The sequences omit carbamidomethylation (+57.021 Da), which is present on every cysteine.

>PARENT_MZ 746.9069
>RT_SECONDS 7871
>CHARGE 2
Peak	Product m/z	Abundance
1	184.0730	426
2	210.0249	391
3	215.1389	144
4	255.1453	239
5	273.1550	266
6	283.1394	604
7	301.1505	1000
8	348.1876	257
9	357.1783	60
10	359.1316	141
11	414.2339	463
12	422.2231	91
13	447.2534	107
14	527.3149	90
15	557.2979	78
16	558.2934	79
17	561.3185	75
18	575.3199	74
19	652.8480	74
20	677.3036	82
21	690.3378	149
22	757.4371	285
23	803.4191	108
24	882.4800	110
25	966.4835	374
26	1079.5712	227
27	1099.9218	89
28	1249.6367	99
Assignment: (carb)-GSLIIYLDQVSNK [probable]
Mods: carbamylation on the N-terminus
Precursor mass error: +4.0 ppm
Share of listed intensity explained: 64%
Bond coverage: 8 of 12
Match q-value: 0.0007
Order not fixed by the main ion series: G1-L3, S11-K13
Peaks accounted for: {"273.1550": "a3", "283.1394": "b3-18", "301.1505": "b3", "348.1876": "y3", "357.1783": "int LDQ", "414.2339": "b4", "447.2534": "y4", "527.3149": "b5", "557.2979": "y5-18", "558.2934": "y5-17", "575.3199": "y5", "690.3378": "y6", "803.4191": "y7", "966.4835": "y8", "1079.5712": "y9"}

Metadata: Sample: Salmo salar. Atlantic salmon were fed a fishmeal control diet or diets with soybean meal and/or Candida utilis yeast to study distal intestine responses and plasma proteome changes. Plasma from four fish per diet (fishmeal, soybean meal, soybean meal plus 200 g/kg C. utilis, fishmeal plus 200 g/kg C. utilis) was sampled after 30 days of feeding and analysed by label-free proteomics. The sample: material: blood plasma. Proteins were subjected to digestion with trypsin. Instrument | Q Exactive.